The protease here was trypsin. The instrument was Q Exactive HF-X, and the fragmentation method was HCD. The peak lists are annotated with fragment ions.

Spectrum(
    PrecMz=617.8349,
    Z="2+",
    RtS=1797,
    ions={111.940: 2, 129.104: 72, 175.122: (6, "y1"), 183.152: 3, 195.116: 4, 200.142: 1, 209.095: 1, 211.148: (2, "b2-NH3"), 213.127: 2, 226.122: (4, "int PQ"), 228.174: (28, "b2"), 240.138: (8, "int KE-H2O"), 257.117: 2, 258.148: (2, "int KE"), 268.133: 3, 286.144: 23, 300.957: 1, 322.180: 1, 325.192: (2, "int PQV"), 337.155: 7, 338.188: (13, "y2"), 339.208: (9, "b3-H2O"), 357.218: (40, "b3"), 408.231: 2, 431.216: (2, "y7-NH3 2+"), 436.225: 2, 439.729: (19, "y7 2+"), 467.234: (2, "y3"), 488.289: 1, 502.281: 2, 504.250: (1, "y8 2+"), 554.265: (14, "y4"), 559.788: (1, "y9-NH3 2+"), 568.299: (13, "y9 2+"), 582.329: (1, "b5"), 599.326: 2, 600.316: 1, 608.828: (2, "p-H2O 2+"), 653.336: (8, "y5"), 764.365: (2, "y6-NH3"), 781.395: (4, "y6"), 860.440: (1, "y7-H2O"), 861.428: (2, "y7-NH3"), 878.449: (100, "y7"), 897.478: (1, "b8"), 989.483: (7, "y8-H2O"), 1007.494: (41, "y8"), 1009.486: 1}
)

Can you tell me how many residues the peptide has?
10 residues long.

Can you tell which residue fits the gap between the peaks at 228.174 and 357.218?
Delta = 129.044; match: glutamate (E) (residue mass 129.043).

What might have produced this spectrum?
1. VKEPQVSEYR, probability 99%